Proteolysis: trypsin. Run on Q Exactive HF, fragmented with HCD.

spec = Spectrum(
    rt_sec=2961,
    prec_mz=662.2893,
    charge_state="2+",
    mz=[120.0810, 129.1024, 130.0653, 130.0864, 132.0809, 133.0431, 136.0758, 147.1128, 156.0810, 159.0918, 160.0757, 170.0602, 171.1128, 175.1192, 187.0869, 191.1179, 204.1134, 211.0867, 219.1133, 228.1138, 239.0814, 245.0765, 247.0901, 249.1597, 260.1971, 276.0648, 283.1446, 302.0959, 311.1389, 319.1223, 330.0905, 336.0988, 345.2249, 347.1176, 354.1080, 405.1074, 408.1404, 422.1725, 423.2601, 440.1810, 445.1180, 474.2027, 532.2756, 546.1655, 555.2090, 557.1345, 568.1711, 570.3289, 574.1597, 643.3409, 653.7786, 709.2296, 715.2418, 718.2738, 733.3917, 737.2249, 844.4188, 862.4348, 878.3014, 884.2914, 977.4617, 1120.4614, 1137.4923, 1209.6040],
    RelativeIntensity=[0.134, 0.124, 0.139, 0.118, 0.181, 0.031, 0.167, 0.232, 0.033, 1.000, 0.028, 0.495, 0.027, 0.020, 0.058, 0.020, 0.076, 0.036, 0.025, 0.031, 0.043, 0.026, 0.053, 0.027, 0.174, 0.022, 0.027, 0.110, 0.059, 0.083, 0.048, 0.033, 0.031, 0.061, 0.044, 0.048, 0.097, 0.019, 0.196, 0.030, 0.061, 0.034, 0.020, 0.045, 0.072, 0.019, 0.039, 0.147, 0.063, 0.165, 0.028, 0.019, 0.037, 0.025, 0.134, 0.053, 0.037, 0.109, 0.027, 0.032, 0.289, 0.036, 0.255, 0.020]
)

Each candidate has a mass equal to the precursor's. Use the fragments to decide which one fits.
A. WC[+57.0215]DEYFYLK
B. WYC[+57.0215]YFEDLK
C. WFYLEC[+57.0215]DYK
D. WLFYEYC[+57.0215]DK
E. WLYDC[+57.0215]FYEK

A = WC[+57.0215]DEYFYLK. Matched b and y ion counts: 9 for A, 3 for B, 2 for C, 3 for D and 2 for E.

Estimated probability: 99%
Peak labels: 120.0810 -> immonium F, 129.1024 -> y1-18, 130.0864 -> y1-17, 133.0431 -> immonium C(cam), 136.0758 -> immonium Y, 147.1128 -> y1, 159.0918 -> immonium W, 245.0765 -> internal DE, 260.1971 -> y2, 276.0648 -> internal C[+57.0215]D, 283.1446 -> internal YF-28, 311.1389 -> internal YF, 319.1223 -> a2, 347.1176 -> b2, 405.1074 -> internal C[+57.0215]DE, 408.1404 -> internal DEY, 422.1725 -> internal EYF-18, 423.2601 -> y3, 440.1810 -> internal EYF, 474.2027 -> internal YFY, 555.2090 -> internal DEYF, 568.1711 -> internal C[+57.0215]DEY, 570.3289 -> y4, 653.7786 -> parent-17^2, 733.3917 -> y5, 844.4188 -> y6-18, 862.4348 -> y6, 977.4617 -> y7, 1120.4614 -> y8-17, 1137.4923 -> y8